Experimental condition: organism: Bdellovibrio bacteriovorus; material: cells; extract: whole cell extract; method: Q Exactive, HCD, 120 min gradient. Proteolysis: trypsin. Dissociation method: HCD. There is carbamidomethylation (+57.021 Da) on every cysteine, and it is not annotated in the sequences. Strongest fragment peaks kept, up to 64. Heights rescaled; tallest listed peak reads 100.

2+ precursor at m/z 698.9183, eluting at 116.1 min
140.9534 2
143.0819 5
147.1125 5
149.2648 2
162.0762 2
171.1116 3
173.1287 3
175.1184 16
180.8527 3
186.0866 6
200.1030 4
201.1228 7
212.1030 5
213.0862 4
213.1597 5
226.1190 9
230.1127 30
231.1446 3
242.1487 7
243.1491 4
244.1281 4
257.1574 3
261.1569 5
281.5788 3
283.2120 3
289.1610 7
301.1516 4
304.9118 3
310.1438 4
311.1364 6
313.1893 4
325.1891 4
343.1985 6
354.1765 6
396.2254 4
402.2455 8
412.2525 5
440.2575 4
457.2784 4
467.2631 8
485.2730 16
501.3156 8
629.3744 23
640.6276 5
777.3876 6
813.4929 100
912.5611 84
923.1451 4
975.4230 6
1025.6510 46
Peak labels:
175.12  y1
289.16  y2
402.25  y3
501.32  y4
629.37  y5
813.49  y7
912.56  y8
1025.65  y9
143.08  b2
244.13  b3
485.27  b5
226.12  b3-H2O
354.18  b4-H2O
467.26  b5-H2O
457.28  a5
200.10  AQ internal
212.10  TQ-H2O internal
213.16  LV internal
230.11  TQ internal
242.15  QL internal
301.15  ATQ internal
313.19  IAQ internal
325.19  TQL-H2O internal
343.20  TQL internal
412.25  VIAQ internal
Proposed peptide: AATQLVIAQVLNR [confident]
Modifications: none; Chemical formula: C61H109N19O18; Theoretical neutral mass: 1395.8198 Da; Source protein: Valine--tRNA ligase (valS, Q6MQK8); Measured neutral mass: 1395.822 Da; Order not fixed by the main ion series: I7-A8